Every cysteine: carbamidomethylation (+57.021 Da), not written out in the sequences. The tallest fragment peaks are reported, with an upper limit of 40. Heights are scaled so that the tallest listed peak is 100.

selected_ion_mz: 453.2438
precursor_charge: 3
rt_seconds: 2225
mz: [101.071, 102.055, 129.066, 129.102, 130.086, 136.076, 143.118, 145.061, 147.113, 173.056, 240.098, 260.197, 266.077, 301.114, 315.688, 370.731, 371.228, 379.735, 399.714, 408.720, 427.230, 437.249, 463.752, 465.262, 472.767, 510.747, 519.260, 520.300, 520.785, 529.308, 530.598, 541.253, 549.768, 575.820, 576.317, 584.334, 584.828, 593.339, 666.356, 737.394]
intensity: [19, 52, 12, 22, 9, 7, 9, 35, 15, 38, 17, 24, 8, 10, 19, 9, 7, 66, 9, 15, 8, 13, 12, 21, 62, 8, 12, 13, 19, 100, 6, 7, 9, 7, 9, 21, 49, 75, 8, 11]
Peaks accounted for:
ion	m/z
y1+ +K	147.113
y2+ +L	260.197
y6++	379.735
y7++ +D	437.249
y8++ +A	472.767
y9++ +L	529.308
y10++ +Q	593.339
b1+ +[+43.0058]-E	173.056
b2+ +Q	301.114
b9++	549.768
y1-H2O+	129.102
y1-NH3+	130.086
y6-H2O++	370.731
y9-H2O++	520.300
y10-H2O++	584.334
y10-NH3++	584.828
b9-NH3++	541.253
a1+	145.061
imm Q	101.071
imm E	102.055
Candidates:
1) [+43.0058]-EQLADARRDLK, high
Modifications: carbamylation on the N-terminus
Chemical formula: C55H96N20O20
Explained intensity: 74%
From protein: DNA topoisomerase 1 (TOP1, P11387)
Residues: 656-666
Taxon: Homo sapiens
Residues the ladder does not order: A6-D9

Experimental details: This one is from Homo sapiens. The sample: strain: U2OS; treatment: hydroxyurea; time: 2 h; extract: His10-SUMO-2 conjugate purification (denaturing). Proteins were digested with trypsin. Fragmented by HCD.